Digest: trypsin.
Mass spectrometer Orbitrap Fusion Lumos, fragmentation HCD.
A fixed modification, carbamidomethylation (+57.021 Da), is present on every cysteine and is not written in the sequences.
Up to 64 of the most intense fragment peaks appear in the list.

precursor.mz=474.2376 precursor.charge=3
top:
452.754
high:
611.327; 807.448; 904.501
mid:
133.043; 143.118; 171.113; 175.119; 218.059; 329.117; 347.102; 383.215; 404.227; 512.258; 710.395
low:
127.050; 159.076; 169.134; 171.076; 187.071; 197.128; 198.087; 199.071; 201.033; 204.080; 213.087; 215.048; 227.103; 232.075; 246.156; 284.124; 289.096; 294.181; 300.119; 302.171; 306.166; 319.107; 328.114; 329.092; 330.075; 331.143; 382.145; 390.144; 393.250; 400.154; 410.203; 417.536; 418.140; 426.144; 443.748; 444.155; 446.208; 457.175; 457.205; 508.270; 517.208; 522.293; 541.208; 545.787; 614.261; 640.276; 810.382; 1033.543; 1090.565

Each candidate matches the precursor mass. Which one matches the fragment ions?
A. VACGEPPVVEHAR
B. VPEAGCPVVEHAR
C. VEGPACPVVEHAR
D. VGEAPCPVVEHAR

Option A: VACGEPPVVEHAR.

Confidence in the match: 0.99
Identified fragments:
m/z 175.119: y1
m/z 246.156: y2
m/z 383.215: y3
m/z 512.258: y4
m/z 611.327: y5
m/z 306.166: y5 2+
m/z 710.395: y6
m/z 807.448: y7
m/z 404.227: y7 2+
m/z 904.501: y8
m/z 452.754: y8 2+
m/z 1033.543: y9
m/z 1090.565: y10
m/z 545.787: y10 2+
m/z 417.536: y11 3+
m/z 171.113: b2
m/z 331.143: b3
m/z 517.208: b5
m/z 614.261: b6
m/z 810.382: b8
m/z 443.748: y8-H2O 2+
m/z 508.270: y9-H2O 2+
m/z 143.118: a2
m/z 159.076: int. GE-CO
m/z 169.134: int. PV-CO
m/z 187.071: int. GE
m/z 197.128: int. PV
m/z 204.080: int. AC-CO
m/z 218.059: int. CG
m/z 227.103: int. EP
m/z 232.075: int. AC
m/z 284.124: int. GEP
m/z 289.096: int. ACG
m/z 294.181: int. PPV
m/z 329.092: int. CGE-H2O
m/z 347.102: int. CGE
m/z 393.250: int. PPVV
m/z 418.140: int. ACGE
m/z 444.155: int. CGEP
m/z 522.293: int. PPVVE
m/z 133.043: C(cam) immonium